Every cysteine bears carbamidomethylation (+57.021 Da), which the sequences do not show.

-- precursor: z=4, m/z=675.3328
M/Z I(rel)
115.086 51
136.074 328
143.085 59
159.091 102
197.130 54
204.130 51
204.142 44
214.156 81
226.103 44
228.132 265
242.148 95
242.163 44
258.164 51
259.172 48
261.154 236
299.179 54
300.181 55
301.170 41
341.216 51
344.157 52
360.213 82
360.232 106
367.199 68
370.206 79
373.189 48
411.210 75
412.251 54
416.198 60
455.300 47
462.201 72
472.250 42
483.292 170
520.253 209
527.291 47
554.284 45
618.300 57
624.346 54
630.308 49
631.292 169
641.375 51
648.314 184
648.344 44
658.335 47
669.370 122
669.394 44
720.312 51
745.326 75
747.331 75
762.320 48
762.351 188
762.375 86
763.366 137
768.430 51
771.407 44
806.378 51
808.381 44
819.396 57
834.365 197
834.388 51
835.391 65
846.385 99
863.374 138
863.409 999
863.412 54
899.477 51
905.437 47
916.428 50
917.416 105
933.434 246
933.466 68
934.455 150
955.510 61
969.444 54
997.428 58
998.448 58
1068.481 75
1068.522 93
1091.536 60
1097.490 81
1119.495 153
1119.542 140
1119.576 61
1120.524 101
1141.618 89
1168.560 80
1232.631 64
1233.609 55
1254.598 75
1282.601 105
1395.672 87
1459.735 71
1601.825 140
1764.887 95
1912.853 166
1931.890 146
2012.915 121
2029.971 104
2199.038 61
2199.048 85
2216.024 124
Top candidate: AAVQLWVSERPSYNYATNQCVGGK
Certainty: 0.99
Elemental formula: C118H180N34O37S | Intensity explained: 51% | Residues whose order the peaks leave open: A1-V3, S8-N14, C20-V21, G22-K24
Explained peaks: {"a2": 115.086, "imm Y": 136.074, "imm W": 159.091, "a3": 214.156, "int VQ": 228.132, "b3": 242.148, "y3": 261.154, "int VQL": 341.216, "int TNQ": 344.157, "b4": 370.206, "int WVS": 373.189, "a5": 455.300, "int PSYN": 462.201, "int VSER": 472.250, "b5": 483.292, "y5": 520.253, "y6-NH3": 631.292, "a6": 641.375, "y6": 648.314, "b6": 669.370, "y7-NH3": 745.326, "y7": 762.351, "b7": 768.430, "y8-NH3": 846.385, "y8": 863.409, "y9-H2O": 916.428, "y9-NH3": 917.416, "y9": 934.455, "y10": 1097.490, "b14": 1601.825, "b15": 1764.887, "y17-H2O": 1912.853, "y18-NH3": 2012.915, "y18": 2029.971, "y19": 2216.024}

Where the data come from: The protease used was trypsin. Measurements were performed with TripleTOF 5600 as the instrument.